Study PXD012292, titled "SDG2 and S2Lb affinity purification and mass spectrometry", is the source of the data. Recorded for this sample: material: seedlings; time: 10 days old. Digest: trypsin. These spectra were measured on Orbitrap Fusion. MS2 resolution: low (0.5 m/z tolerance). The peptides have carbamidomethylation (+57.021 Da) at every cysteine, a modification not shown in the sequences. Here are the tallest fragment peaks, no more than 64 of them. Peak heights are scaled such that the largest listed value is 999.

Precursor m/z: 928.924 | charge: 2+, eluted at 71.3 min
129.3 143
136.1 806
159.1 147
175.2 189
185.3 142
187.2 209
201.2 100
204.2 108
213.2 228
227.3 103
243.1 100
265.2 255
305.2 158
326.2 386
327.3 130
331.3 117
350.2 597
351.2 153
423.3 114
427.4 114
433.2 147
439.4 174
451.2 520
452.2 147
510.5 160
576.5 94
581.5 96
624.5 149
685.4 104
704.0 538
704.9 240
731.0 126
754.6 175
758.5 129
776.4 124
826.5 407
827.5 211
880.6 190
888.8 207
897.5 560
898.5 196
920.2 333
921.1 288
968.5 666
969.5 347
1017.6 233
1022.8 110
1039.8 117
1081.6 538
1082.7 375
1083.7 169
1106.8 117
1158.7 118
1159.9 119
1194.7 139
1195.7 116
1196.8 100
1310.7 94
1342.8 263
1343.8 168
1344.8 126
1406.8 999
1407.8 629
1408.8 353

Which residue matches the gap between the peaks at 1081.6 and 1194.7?
Taking the difference yields 113.1, in agreement with leucine or isoleucine (L/I), residue mass 113.1.

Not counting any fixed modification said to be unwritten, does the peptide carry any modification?
Yes, it is modified: oxidation on M14.

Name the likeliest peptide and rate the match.
DAYTPDIIAASDCM[+15.9949]LGK (confidence 0.99)

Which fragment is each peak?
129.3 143 y1-H2O
136.1 806 Imm-Y
159.1 147 a2
175.2 189 ?
185.3 142 ?
187.2 209 b2
201.2 100 ?
204.2 108 y2
213.2 228 ?
227.3 103 ?
243.1 100 ?
265.2 255 ?
305.2 158 ?
326.2 386 ?
327.3 130 ?
331.3 117 ?
350.2 597 b3
351.2 153 b3 iso1
423.3 114 a4
427.4 114 ?
433.2 147 b4-H2O
439.4 174 ?
451.2 520 b4
452.2 147 b4 iso1
510.5 160 ?
576.5 94 ?
581.5 96 ?
624.5 149 y5
685.4 104 ?
704.0 538 y13(2+)
704.9 240 ?
731.0 126 ?
754.6 175 y14(2+)
758.5 129 b7-H2O
776.4 124 b7
826.5 407 y7
827.5 211 y7 iso1
880.6 190 ?
888.8 207 ?
897.5 560 y8
898.5 196 y8 iso1
920.2 333 p-H2O(2+)
921.1 288 ?
968.5 666 y9
969.5 347 y9 iso1
1017.6 233 ?
1022.8 110 ?
1039.8 117 ?
1081.6 538 y10
1082.7 375 y10 iso1
1083.7 169 ?
1106.8 117 ?
1158.7 118 ?
1159.9 119 ?
1194.7 139 y11
1195.7 116 y11 iso1
1196.8 100 ?
1310.7 94 ?
1342.8 263 ?
1343.8 168 ?
1344.8 126 ?
1406.8 999 y13
1407.8 629 y13 iso1
1408.8 353 ?

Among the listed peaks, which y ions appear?
y2, y5, y7, y8, y9, y10, y11, y13 and y14.

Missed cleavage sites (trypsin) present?
No site was missed.

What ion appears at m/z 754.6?
At m/z 754.6 the ion is y14(2+), which denotes the last 14 residues (TPDIIAASDCMLGK), charge 2+.

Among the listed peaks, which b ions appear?
b2, b3, b4 and b7.